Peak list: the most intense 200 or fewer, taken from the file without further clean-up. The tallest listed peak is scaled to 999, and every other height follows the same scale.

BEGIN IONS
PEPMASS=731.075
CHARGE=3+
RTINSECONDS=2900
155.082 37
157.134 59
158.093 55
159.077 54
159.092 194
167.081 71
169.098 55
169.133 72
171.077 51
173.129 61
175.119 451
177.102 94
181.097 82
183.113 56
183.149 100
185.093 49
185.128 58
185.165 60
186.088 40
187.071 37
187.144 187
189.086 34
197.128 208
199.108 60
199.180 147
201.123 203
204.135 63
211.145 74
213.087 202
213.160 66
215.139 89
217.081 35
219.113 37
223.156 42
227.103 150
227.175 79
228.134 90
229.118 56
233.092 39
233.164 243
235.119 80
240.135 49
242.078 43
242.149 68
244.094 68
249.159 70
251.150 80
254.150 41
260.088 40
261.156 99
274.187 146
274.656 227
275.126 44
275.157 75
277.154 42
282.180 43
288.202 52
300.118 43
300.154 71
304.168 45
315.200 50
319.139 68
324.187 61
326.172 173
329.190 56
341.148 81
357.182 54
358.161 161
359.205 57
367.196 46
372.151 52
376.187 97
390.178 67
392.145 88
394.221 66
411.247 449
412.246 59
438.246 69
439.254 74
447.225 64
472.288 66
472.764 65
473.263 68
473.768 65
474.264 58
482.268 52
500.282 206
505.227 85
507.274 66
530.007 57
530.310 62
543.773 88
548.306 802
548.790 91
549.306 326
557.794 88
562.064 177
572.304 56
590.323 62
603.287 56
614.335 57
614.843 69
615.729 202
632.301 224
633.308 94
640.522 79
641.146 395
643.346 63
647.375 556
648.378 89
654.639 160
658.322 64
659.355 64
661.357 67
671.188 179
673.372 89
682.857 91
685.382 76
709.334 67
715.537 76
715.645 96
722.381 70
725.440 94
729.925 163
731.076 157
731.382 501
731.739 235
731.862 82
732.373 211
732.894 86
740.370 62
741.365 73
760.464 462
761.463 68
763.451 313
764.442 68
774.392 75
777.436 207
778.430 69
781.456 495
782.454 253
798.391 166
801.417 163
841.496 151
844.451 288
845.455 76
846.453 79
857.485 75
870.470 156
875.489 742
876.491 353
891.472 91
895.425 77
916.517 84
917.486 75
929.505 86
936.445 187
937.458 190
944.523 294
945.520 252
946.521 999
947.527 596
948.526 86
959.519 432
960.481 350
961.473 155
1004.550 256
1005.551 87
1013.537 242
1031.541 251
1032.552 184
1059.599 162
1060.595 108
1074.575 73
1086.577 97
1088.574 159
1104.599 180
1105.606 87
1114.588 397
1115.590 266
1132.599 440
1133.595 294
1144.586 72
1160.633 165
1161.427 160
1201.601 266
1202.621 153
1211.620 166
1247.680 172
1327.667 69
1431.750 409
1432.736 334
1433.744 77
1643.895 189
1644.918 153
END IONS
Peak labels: 175.119 (y_1 +R); 274.187 (y_2 +V); 411.247 (y_3 +H); 548.306 (y_4 +H); 274.656 (y_4++); 647.375 (y_5 +V); 324.187 (y_5++); 760.464 (y_6 +L); 875.489 (y_7 +D); 438.246 (y_7++); 946.521 (y_8 +A); 1059.599 (y_9 +L); 530.310 (y_9++); 1160.633 (y_10 +T); 1247.680 (y_11 +S); 846.453 (y_15++); 500.282 (b_4); 781.456 (b_7 +PLA); 944.523 (b_8 +Y); 472.764 (b_8++); 1031.541 (b_9 +S); 1132.599 (b_10 +T); 1431.750 (b_13 +LAD); 1643.895 (b_15 +LV); 959.519 (b_17++ +HH); 158.093 (y_1-NH3); 394.221 (y_3-NH3); 857.485 (y_7-H2O); 929.505 (y_8-NH3); 732.894 (y_13-NH3++); 213.087 (b_2-H2O); 326.172 (b_3-H2O); 482.268 (b_4-H2O); 763.451 (b_7-H2O); 764.442 (b_7-NH3); 1013.537 (b_9-H2O); 507.274 (b_9-H2O++); 1114.588 (b_10-H2O); 557.794 (b_10-H2O++); 614.335 (b_11-H2O++); 614.843 (b_11-NH3++); 472.288 (a_4); 1104.599 (a_10); 157.134 (internal LA-CO); 159.077 (internal AD-CO); 171.077 (internal ST-H2O); 183.149 (internal PL-CO); 185.128 (internal LA); 185.165 (internal LV-CO); 187.071 (internal AD); 187.144 (internal TL-CO); 189.086 (internal ST); 197.128 (internal TL-H2O); 201.123 (internal DL-CO); 211.145 (internal PL); 213.160 (internal LV); 215.139 (internal TL); 229.118 (internal DL); 275.126 (internal HH); 282.180 (internal PLA); 300.154 (internal LAD); 473.263 (internal VHHV); 275.157 (y_4++ isotope); 549.306 (y_4 isotope); 648.378 (y_5 isotope); 761.463 (y_6 isotope); 782.454 (b_7 isotope); 876.491 (y_7 isotope); 945.520 (b_8 isotope); 947.527 (y_8 isotope); 948.526 (y_8 2nd isotope); 1032.552 (b_9 isotope); 1060.595 (y_9 isotope); 1105.606 (a_10 isotope); 1115.590 (b_10-H2O isotope); 1133.595 (b_10 isotope)
Best hit: ETLRPLAYSTLADLVHHVR
Conf.: firm
Molecular formula: C98H159N29O28
Calculated monoisotopic mass: 2190.1909 Da
Backbone bonds with an ion: 13 of 18
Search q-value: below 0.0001
Protein match: Transformation/transcription domain-associated protein (TRRAP, Q9Y4A5)
Location: 369-387
Species: Homo sapiens
Neutral mass: 2190.203 Da

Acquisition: The sample derives from Homo sapiens. Recorded for this sample: strain: HEK293T; material: cells; treatment: paclitaxel (mitotic arrest); time: mitosis; medium: DMEM with 10% fetal bovine serum; extract: anti-FLAG immunoprecipitation, in-gel digest. Digestion protease: trypsin. Run on Q Exactive HF, fragmented with HCD.